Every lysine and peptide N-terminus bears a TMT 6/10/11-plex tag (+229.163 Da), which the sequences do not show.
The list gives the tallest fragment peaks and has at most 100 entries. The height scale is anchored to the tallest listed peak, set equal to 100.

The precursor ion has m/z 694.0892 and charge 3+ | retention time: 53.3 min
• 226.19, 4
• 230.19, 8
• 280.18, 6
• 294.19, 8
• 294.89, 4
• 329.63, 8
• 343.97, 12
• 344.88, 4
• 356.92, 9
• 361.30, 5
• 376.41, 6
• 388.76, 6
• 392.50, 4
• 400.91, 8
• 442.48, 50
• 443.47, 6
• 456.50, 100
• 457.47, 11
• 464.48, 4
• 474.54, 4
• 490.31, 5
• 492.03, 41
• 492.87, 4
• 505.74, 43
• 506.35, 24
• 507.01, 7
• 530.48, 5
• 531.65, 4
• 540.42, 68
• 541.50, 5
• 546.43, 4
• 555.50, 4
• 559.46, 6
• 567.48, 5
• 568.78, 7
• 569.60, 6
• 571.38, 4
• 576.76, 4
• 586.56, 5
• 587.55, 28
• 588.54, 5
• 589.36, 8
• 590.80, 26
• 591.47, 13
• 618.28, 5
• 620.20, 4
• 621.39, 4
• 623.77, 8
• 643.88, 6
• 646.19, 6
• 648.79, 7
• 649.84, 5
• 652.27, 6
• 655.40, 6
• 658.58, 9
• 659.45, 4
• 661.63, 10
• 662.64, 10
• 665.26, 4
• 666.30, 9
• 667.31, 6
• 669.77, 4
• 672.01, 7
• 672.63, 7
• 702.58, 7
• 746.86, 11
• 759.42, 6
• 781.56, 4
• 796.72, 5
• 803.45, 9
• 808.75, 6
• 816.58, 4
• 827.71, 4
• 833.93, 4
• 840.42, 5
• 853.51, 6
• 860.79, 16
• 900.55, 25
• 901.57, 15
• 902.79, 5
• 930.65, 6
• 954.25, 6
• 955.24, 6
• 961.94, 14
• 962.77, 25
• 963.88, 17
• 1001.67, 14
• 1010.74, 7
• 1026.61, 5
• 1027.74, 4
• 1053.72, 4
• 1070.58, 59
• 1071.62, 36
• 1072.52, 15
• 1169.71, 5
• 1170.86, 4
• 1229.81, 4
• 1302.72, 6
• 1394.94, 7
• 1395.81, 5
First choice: KVPQVS(-18.01)TPTLVEVSR
Conf.: 0.90
PTMs: dehydration on S6
Formula: C88[13C]8H164N22[15N]2O26
Calculated monoisotopic mass: 2079.2458 Da
Precursor error: +0.0 ppm
Explained intensity: 49%
Observed mass: 2079.246 Da
Residues the ladder does not order: P3-Q4, V13-R15
Peaks accounted for: 343.97 (b2++), 361.30 (y3+), 456.50 (b4++), 490.31 (y4+), 505.74 (b5++), 540.42 (b6++), 559.46 (a1+), 571.38 (y5-H2O+), 587.55 (b1+), 588.54 (b1+ 13C), 589.36 (y5+), 590.80 (b7++), 658.58 (a2+), 702.58 (y6+), 746.86 (b10++), 803.45 (y7+), 860.79 (b12++), 900.55 (y8+), 901.57 (y8+ 13C), 1001.67 (y9+), 1010.74 (b5+), 1070.58 (y10+), 1071.62 (y10+ 13C), 1169.71 (y11+), 1170.86 (y11+ 13C), 1394.94 (y13+), 1395.81 (y13+ 13C)

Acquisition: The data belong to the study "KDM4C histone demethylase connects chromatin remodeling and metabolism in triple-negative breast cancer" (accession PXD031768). Sample: Homo sapiens. Proteins were subjected to digestion with trypsin. Measured on LTQ Orbitrap Velos (CID). Fragment m/z values are accurate only to about 0.5.